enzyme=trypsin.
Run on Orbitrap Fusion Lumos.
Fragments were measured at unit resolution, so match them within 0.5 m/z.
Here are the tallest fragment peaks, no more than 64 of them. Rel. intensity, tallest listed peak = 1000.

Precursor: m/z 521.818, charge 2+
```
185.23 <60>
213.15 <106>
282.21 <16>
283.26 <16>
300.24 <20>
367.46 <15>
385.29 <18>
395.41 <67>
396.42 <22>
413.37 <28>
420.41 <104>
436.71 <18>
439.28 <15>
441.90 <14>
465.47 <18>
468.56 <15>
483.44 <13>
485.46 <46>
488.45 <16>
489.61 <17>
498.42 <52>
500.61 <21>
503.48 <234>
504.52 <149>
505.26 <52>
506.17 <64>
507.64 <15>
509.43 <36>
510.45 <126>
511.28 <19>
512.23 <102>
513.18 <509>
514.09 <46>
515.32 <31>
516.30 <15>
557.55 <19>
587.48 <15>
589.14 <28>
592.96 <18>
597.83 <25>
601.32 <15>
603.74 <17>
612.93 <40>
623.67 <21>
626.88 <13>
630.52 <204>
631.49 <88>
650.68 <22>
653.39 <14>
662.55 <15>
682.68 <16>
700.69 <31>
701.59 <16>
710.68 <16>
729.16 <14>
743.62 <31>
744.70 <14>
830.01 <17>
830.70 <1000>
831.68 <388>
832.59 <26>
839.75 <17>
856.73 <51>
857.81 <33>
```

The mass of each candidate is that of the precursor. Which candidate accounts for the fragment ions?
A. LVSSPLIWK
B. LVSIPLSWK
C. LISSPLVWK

Candidate B. Matched b and y fragment ions: 7 for A, 11 for B and 4 for C.

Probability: 0.99
Identified fragments:
185.23: a2
213.15: b2
395.41: b4-H2O
413.37: b4
420.41: y3
510.45: b5
511.28: b5 isotope
513.18: precursor-H2O^2
623.67: b6
630.52: y5
631.49: y5 isotope
743.62: y6
744.70: y6 isotope
830.70: y7
831.68: y7 isotope